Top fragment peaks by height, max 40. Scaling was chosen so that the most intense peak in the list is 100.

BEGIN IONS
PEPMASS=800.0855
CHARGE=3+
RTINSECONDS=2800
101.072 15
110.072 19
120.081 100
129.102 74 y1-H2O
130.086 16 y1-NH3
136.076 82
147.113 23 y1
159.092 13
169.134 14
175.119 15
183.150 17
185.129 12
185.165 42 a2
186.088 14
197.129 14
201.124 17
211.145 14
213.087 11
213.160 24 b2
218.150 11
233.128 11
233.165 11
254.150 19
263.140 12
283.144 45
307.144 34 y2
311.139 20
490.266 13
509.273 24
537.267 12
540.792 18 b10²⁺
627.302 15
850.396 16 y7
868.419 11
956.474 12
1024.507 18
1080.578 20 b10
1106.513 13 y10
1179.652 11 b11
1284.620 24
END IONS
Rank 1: VLSPLRDANNVLANASIDDIC[+57.0215]K, probability 0.90
Chemical formula: C101H172N30O35S
Error: +1.0 ppm
Precursor neutral mass: 2397.235 Da

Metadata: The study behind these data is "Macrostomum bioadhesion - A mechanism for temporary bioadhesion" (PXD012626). Organism(s): Macrostomum lignano. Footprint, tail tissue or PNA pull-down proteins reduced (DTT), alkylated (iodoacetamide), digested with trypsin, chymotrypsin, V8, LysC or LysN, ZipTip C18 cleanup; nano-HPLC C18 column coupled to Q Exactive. Recorded for this sample: strain: DV1. The proteins underwent trypsin digestion. Mass spectrometer: Q Exactive. Fragmentation method: HCD.